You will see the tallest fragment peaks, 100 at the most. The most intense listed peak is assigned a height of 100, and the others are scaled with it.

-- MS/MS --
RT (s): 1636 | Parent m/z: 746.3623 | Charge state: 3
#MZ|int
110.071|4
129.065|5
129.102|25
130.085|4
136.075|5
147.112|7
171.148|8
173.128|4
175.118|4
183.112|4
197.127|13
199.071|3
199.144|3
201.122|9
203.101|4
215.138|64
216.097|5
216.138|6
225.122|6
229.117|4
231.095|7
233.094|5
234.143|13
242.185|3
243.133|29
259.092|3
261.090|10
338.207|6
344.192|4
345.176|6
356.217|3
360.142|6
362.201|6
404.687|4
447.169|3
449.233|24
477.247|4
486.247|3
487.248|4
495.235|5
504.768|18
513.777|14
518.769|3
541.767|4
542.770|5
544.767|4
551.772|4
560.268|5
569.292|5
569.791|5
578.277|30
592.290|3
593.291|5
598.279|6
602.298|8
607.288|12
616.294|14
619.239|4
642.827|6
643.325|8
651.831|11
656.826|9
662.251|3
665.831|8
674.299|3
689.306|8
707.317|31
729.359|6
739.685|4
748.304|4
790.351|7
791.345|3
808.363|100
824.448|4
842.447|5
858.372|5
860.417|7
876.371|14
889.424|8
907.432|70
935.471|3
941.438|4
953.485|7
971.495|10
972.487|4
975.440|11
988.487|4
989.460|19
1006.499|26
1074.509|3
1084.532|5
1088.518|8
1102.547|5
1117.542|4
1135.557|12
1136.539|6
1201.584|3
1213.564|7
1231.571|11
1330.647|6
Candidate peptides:
#1 EIIKKDDEMEVVTEESQSK - confident
Mods: none; Calculated monoisotopic mass: 2236.0781 Da; Precursor mass error: -5.8 ppm; Intensity explained: 76%
Ions assigned: 147.112 -> y1+; 234.143 -> y2+; 362.201 -> y3+; 449.233 -> y4+; 225.122 -> y4++; 578.277 -> y5+; 707.317 -> y6+; 808.363 -> y7+; 404.687 -> y7++; 907.432 -> y8+; 1006.499 -> y9+; 1135.557 -> y10+; 941.438 -> y16++; 243.133 -> b2+; 356.217 -> b3+; 842.447 -> b7+; 971.495 -> b8+; 486.247 -> b8++; 1102.547 -> b9+; 551.772 -> b9++; 1231.571 -> b10+; 616.294 -> b10++; 1330.647 -> b11+; 665.831 -> b11++; 129.102 -> y1-H2O+; 130.085 -> y1-NH3+; 344.192 -> y3-H2O+; 345.176 -> y3-NH3+; 560.268 -> y5-H2O+; 689.306 -> y6-H2O+; 790.351 -> y7-H2O+; 791.345 -> y7-NH3+; 889.424 -> y8-H2O+; 988.487 -> y9-H2O+; 989.460 -> y9-NH3+; 495.235 -> y9-NH3++; 1117.542 -> y10-H2O+; 338.207 -> b3-H2O+; 824.448 -> b7-H2O+; 953.485 -> b8-H2O+; 477.247 -> b8-H2O++; 1084.532 -> b9-H2O+; 542.770 -> b9-H2O++; 1213.564 -> b10-H2O+; 607.288 -> b10-H2O++; 656.826 -> b11-H2O++; 215.138 -> a2+; 171.148 -> int VV-CO; 173.128 -> int VT-CO; 183.112 -> int VT-H2O; 199.144 -> int VV; 201.122 -> int VT; 203.101 -> int TE-CO; 216.097 -> int SQ; 229.117 -> int EV; 231.095 -> int TE; 233.094 -> int EM-CO; 242.185 -> int IK; 259.092 -> int EE; 261.090 -> int EM; 447.169 -> int TEES; 487.248 -> int KKDD

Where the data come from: The digestion used trypsin. Fragmentation: HCD; instrument: Orbitrap Exploris 480.